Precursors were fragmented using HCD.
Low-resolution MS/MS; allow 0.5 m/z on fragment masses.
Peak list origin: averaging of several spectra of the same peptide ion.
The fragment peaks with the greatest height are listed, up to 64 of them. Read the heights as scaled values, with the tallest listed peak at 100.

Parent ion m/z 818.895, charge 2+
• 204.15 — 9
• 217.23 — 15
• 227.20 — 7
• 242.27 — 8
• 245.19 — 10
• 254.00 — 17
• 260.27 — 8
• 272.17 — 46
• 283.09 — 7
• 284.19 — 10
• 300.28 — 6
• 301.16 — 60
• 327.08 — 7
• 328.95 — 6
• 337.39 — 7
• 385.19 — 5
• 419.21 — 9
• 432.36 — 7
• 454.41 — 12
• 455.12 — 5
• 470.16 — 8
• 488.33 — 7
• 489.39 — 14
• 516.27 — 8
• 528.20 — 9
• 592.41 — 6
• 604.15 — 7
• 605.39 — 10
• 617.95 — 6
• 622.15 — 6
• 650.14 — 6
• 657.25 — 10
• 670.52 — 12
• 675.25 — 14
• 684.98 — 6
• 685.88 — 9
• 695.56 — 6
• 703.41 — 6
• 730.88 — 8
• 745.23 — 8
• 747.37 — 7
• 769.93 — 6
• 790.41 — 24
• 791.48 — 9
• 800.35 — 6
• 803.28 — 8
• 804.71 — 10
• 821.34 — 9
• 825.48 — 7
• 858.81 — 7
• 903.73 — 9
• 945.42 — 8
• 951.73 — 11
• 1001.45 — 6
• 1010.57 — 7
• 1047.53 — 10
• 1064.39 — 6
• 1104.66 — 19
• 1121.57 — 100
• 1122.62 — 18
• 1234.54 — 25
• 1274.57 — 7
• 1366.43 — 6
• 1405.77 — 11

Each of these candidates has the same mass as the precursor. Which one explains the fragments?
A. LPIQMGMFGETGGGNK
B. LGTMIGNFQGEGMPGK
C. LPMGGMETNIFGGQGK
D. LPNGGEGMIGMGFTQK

B, peptide LGTMIGNFQGEGMPGK.

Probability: 0.99
Ion assignments:
204.15  y(2)+
254.00  b(3)-H2O+
272.17  b(3)+
283.09  y(3)-H2O+
284.19  y(3)-NH3+
301.16  y(3)+
385.19  b(4)-H2O+
432.36  y(4)+
488.33  a(5)+
489.39  y(5)+
516.27  b(5)+
617.95  y(12)++
657.25  y(7)-H2O+
670.52  b(7)-NH3+
675.25  y(7)+
803.28  y(8)+
945.42  b(9)-NH3+
1001.45  b(10)-H2O+
1047.53  y(10)-NH3+
1064.39  y(10)+
1121.57  y(11)+
1122.62  y(11)+ M+1
1234.54  y(12)+
1405.77  a(14)+